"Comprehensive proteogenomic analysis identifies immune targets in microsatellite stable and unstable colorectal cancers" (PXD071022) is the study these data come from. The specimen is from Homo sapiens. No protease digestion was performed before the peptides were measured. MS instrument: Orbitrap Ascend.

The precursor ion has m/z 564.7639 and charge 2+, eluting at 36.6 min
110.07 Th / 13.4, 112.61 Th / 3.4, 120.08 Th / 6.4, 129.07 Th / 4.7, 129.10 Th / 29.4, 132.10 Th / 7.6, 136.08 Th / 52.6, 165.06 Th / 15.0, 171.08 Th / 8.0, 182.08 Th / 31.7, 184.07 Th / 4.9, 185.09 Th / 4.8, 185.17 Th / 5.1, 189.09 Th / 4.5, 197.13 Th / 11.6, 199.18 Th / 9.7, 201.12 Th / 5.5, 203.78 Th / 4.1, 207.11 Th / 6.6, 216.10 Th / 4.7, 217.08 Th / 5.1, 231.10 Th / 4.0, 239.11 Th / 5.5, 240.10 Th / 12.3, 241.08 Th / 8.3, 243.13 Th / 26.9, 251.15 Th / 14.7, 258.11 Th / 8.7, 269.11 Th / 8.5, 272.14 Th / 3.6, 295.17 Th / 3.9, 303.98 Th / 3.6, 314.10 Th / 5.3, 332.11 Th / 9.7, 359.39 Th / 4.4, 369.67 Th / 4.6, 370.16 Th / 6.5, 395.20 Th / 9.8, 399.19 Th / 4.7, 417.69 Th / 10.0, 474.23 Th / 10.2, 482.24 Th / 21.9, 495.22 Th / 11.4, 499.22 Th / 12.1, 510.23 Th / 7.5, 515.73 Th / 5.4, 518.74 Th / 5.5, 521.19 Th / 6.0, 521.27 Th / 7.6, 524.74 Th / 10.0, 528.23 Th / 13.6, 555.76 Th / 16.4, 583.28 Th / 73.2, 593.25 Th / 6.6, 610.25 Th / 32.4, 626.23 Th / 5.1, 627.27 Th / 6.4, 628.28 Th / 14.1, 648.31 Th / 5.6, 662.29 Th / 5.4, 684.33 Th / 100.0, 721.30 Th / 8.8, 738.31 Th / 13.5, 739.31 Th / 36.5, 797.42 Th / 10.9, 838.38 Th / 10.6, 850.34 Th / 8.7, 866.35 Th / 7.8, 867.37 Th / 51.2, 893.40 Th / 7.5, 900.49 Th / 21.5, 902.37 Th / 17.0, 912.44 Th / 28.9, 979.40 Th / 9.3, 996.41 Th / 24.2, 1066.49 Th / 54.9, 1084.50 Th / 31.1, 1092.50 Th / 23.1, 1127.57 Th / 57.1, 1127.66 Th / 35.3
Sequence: ESDLTTSGRY
Certainty: 0.99
Mass error: +3.3 ppm
Cleavages seen: 7 of 9
Precursor neutral mass: 1127.513 Da
Fragment ions: 136.08 [Imm-Y], 182.08 [y1+], 189.09 [a2+], 217.08 [b2+], 314.10 [b3-H2O+], 332.11 [b3+], 395.20 [y3+], 482.24 [y4+], 528.23 [b5-H2O+], 583.28 [y5+], 684.33 [y6+], 797.42 [y7+], 912.44 [y8+]